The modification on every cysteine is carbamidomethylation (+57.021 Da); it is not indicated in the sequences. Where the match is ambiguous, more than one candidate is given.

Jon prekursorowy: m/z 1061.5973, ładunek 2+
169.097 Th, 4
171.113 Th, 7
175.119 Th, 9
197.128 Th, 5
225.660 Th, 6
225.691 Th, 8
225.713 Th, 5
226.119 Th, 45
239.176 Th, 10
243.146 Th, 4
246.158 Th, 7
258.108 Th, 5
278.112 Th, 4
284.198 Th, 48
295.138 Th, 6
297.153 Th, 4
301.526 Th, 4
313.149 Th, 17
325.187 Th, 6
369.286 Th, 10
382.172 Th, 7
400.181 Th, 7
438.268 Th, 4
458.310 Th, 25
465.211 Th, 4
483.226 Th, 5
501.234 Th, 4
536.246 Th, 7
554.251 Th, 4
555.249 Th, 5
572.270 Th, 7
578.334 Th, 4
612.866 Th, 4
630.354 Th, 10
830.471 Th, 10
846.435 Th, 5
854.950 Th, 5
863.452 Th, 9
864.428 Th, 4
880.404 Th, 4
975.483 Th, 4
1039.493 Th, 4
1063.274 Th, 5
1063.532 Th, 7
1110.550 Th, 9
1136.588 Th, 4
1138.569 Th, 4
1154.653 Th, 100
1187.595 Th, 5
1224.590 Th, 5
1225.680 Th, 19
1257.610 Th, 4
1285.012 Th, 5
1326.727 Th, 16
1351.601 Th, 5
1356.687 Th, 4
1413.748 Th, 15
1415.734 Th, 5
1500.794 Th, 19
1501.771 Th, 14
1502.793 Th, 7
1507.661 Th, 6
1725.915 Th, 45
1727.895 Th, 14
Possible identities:
1. LGLLPQSSTAPGGITVGDLVAR	99%
Mods: none; Matched intensity: 65%; Cleavages seen: 13 of 21; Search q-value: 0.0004
Assignments:
169.097 Th, 4 [int AP]
171.113 Th, 7 [b2]
175.119 Th, 9 [y1]
197.128 Th, 5 [?]
225.660 Th, 6 [?]
225.691 Th, 8 [?]
225.713 Th, 5 [?]
226.119 Th, 45 [int PQ]
239.176 Th, 10 [?]
243.146 Th, 4 [?]
246.158 Th, 7 [y2]
258.108 Th, 5 [?]
278.112 Th, 4 [?]
284.198 Th, 48 [b3]
295.138 Th, 6 [int PQS-H2O]
297.153 Th, 4 [?]
301.526 Th, 4 [?]
313.149 Th, 17 [int PQS]
325.187 Th, 6 [int PGGI]
369.286 Th, 10 [?]
382.172 Th, 7 [?]
400.181 Th, 7 [int PQSS]
438.268 Th, 4 [?]
458.310 Th, 25 [y4]
465.211 Th, 4 [?]
483.226 Th, 5 [?]
501.234 Th, 4 [?]
536.246 Th, 7 [?]
554.251 Th, 4 [?]
555.249 Th, 5 [?]
572.270 Th, 7 [int PQSSTA]
578.334 Th, 4 [?]
612.866 Th, 4 [?]
630.354 Th, 10 [y6]
830.471 Th, 10 [y8]
846.435 Th, 5 [?]
854.950 Th, 5 [y18-NH3++]
863.452 Th, 9 [y18++]
864.428 Th, 4 [?]
880.404 Th, 4 [?]
975.483 Th, 4 [?]
1039.493 Th, 4 [?]
1063.274 Th, 5 [?]
1063.532 Th, 7 [?]
1110.550 Th, 9 [?]
1136.588 Th, 4 [?]
1138.569 Th, 4 [?]
1154.653 Th, 100 [y12]
1187.595 Th, 5 [?]
1224.590 Th, 5 [?]
1225.680 Th, 19 [y13]
1257.610 Th, 4 [?]
1285.012 Th, 5 [?]
1326.727 Th, 16 [y14]
1351.601 Th, 5 [?]
1356.687 Th, 4 [?]
1413.748 Th, 15 [y15]
1415.734 Th, 5 [?]
1500.794 Th, 19 [y16]
1501.771 Th, 14 [?]
1502.793 Th, 7 [?]
1507.661 Th, 6 [?]
1725.915 Th, 45 [y18]
1727.895 Th, 14 [?]

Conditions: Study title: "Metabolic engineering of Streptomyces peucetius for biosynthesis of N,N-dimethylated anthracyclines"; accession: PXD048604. This one is from Streptomyces peucetius subsp. caesius. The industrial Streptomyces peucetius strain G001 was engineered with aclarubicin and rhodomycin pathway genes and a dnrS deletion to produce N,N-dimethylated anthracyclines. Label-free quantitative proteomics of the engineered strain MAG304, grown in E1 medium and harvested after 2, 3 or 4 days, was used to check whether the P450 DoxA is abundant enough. Digest: trypsin. Instrument = Q Exactive HF; fragmentation = HCD.